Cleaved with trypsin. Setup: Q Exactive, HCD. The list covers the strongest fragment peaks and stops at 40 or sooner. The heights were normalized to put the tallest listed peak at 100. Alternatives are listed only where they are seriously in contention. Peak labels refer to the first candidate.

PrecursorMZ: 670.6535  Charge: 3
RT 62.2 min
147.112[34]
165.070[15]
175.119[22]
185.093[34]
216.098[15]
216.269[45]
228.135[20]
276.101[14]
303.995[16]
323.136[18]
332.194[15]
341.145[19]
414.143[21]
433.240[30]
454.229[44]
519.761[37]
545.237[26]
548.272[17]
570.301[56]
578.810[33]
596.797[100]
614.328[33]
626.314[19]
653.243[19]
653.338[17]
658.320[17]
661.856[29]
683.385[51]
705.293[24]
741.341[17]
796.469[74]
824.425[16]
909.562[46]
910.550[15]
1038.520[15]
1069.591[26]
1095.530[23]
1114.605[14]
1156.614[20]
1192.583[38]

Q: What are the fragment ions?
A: 175.119 -> y1 | 626.314 -> y4 | 741.341 -> y5 | 1038.520 -> y8 | 519.761 -> y8²⁺ | 1095.530 -> y9 | 548.272 -> y9²⁺ | 1192.583 -> y10 | 596.797 -> y10²⁺ | 653.338 -> y11²⁺ | 276.101 -> b2 | 705.293 -> b6

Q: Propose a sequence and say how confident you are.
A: M(+15.99)QQTEALPGPSLDQWHR (prob. 99%)